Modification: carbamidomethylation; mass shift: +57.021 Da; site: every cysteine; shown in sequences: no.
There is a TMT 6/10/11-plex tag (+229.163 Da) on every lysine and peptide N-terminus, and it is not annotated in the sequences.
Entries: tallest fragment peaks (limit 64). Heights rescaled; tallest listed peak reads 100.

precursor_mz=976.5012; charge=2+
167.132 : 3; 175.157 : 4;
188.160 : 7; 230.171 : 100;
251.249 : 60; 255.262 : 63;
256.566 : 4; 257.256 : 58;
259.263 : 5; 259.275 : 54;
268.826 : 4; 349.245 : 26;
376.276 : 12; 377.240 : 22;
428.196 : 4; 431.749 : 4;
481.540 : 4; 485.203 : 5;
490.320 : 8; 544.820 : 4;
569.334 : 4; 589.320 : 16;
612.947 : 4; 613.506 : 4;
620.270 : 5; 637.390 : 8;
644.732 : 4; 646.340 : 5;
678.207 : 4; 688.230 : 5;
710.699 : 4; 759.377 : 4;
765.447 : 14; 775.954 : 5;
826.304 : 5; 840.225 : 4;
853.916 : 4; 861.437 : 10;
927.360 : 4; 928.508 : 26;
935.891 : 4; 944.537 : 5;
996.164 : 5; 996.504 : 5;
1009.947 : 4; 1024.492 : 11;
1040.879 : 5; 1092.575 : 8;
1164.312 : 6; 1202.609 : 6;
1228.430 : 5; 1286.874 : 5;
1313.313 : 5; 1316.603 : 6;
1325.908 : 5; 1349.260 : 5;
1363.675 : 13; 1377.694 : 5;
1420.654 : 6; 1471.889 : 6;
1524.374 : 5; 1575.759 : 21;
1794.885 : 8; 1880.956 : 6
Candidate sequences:
- FPDGSQYYGAFNK (confidence 99%)
Formula: C86[13C]8H132N18[15N]2O25; Calculated mass: 1950.9882 Da; Precursor error: -0.2 ppm; Cleavages seen: 9 of 12; From protein: MORN repeat-containing protein 4 (MGAL_10B035086, A0A8B6GRF6); Organism: Mytilus galloprovincialis; Neutral mass: 1950.988 Da
Assigned peaks: 230.171 (whole tag); 928.508 (y6); 349.245 (a1); 377.240 (b1); 1575.759 (y12); 589.320 (b3); 765.447 (y5); 1363.675 (y10); 376.276 (y1); 1024.492 (b7); 861.437 (b6); 490.320 (y2); 637.390 (y3); 1202.609 (y8-NH3); 485.203 (internal PDGSQ); 996.504 (a7); 646.340 (b4)

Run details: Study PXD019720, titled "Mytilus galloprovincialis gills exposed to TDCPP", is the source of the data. Sample organism: Mytilus galloprovincialis. Sample details: run type: fraction series; material: gills; mixed conditions: control, solvent control (acetone) and TDCPP 10 µg/L at 7 and 28 days; extract: high pH reversed-phase peptide fraction; fraction: fraction 6. The proteins had been digested by trypsin. Instrument for these spectra: LTQ Orbitrap Elite.